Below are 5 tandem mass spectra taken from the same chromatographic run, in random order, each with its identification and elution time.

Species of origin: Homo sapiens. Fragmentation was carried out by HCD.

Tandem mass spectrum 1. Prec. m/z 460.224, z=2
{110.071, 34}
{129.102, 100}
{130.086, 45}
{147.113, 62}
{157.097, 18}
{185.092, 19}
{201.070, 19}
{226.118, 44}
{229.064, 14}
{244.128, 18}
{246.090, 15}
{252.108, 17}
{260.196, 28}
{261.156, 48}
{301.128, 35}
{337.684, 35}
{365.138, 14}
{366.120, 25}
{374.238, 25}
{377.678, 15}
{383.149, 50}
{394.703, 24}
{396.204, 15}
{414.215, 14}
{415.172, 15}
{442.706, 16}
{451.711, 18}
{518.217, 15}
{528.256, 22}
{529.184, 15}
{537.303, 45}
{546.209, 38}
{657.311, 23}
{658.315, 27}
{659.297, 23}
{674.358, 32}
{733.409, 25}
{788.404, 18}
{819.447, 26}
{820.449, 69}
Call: MNHYINK
Confidence: 0.99
Assigned peaks: immonium H at 110.071 | y1-H2O at 129.102 | y1-NH3 at 130.086 | y1 at 147.113 | b2-NH3 at 229.064 | y2-NH3 at 244.128 | b2 at 246.090 | NH internal at 252.108 | y2 at 261.156 | HY internal at 301.128 | y5^2 at 337.684 | b3-H2O at 365.138 | b3-NH3 at 366.120 | y3 at 374.238 | b3 at 383.149 | y6^2 at 394.703 | HYI internal at 414.215 | NHY internal at 415.172 | precursor-NH3^2 at 451.711 | a4 at 518.217 | NHYI internal at 528.256 | b4-NH3 at 529.184 | y4 at 537.303 | b4 at 546.209 | b5 at 659.297 | y5 at 674.358 | y6 at 788.404
Eluted at 26.2 min

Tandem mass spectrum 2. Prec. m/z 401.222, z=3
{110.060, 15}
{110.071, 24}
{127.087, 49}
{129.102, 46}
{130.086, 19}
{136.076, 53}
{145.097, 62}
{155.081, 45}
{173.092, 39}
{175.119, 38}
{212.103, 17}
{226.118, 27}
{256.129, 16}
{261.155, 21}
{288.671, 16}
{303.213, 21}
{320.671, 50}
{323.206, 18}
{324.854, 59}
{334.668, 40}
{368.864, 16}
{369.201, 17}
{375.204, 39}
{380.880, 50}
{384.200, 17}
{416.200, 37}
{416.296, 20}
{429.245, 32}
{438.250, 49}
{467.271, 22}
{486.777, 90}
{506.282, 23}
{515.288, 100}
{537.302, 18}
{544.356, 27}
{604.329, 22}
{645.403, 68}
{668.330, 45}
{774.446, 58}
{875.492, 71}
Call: ATGPTETQIKR
Confidence: 0.99
Assigned peaks: a2 at 145.097 | b2-H2O at 155.081 | b2 at 173.092 | y1 at 175.119 | b3-H2O at 212.103 | TGP internal at 256.129 | y2 at 303.213 | y5^2 at 323.206 | y8^3 at 324.854 | y3 at 416.296 | y7-H2O^2 at 429.245 | y7^2 at 438.250 | y8^2 at 486.777 | y9-H2O^2 at 506.282 | y9^2 at 515.288 | y4 at 544.356 | y5 at 645.403 | y6 at 774.446 | y7 at 875.492
Eluted at 23.1 min

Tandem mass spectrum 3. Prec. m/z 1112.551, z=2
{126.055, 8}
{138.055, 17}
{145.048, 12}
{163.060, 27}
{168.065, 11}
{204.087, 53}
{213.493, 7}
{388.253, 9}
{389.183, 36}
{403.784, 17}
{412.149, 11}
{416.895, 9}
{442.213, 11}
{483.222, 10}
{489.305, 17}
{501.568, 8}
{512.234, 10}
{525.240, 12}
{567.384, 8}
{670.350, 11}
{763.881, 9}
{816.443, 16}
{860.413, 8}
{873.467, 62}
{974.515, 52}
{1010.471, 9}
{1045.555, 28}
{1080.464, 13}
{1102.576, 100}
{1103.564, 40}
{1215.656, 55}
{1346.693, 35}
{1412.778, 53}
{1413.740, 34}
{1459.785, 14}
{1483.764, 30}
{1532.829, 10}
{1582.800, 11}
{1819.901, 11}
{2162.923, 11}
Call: GMSLAM[+15.9949]TGLMLGATGPTETQIK
Confidence: 0.99
Assigned peaks: y3 at 388.253 | b4 at 389.183 | b5-H2O at 442.213 | y4 at 489.305 | y7 at 816.443 | b9-H2O at 860.413 | y8 at 873.467 | y9 at 974.515 | y10 at 1045.555 | y11 at 1102.576 | precursor-H2O^2 at 1103.564 | y12 at 1215.656 | y13 at 1346.693 | y14 at 1459.785
Eluted at 55.2 min

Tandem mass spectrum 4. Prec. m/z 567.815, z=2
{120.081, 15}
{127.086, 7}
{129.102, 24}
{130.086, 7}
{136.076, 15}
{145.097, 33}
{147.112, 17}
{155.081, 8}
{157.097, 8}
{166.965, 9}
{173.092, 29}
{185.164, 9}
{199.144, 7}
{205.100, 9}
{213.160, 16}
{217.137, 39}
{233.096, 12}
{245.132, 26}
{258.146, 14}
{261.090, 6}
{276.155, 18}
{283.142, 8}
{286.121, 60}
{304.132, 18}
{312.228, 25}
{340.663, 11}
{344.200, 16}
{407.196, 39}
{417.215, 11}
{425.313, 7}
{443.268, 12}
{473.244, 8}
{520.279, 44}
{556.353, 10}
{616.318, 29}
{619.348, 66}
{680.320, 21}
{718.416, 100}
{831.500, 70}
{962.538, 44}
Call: ATMLVVLMEK
Confidence: 0.99
Assigned peaks: y1-H2O at 129.102 | y1-NH3 at 130.086 | a2 at 145.097 | y1 at 147.112 | b2-H2O at 155.081 | b2 at 173.092 | LV-CO internal at 185.164 | VV internal at 199.144 | TM-CO internal at 205.100 | LV internal at 213.160 | ML-CO internal at 217.137 | TM internal at 233.096 | ML internal at 245.132 | y2-H2O at 258.146 | ME internal at 261.090 | y2 at 276.155 | b3-H2O at 286.121 | b3 at 304.132 | LVV internal at 312.228 | MLV internal at 344.200 | y3 at 407.196 | b4 at 417.215 | LVVL internal at 425.313 | MLVV internal at 443.268 | VLME internal at 473.244 | y4 at 520.279 | y5 at 619.348 | y6 at 718.416 | y7 at 831.500 | y8 at 962.538
Eluted at 51.5 min

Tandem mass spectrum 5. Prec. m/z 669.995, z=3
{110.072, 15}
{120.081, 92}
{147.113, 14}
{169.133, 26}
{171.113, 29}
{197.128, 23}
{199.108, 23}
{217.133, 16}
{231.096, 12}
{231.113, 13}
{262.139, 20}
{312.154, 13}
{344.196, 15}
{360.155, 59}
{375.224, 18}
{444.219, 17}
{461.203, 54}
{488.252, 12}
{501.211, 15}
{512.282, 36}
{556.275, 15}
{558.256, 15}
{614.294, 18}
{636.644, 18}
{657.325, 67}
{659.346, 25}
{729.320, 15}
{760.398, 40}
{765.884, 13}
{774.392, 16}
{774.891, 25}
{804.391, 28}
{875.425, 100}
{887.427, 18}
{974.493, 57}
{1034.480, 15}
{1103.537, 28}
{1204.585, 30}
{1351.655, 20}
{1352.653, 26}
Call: TPFDPVFTEVDTFHLDK
Confidence: 0.95
Alternative assignments: PTFDPVFTEVDTFHLDK, 0.05
Assigned peaks (first sequence): immonium H at 110.072 | immonium F at 120.081 | y1 at 147.113 | PV-CO internal at 169.133 | a2 at 171.113 | PV internal at 197.128 | b2 at 199.108 | TE internal at 231.096 | y2 at 262.139 | DPV internal at 312.154 | PVF internal at 344.196 | PFD internal at 360.155 | y3 at 375.224 | b4 at 461.203 | DTFH internal at 501.211 | y4 at 512.282 | PFDPV internal at 556.275 | b5 at 558.256 | b6 at 657.325 | y5 at 659.346 | y6 at 760.398 | y13-NH3^2 at 765.884 | y13^2 at 774.392 | y13^2 iso1 at 774.891 | b7 at 804.391 | y7 at 875.425 | b8-H2O at 887.427 | y8 at 974.493 | b9 at 1034.480 | y9 at 1103.537 | y10 at 1204.585 | y11 at 1351.655 | y11 iso1 at 1352.653
Eluted at 56.5 min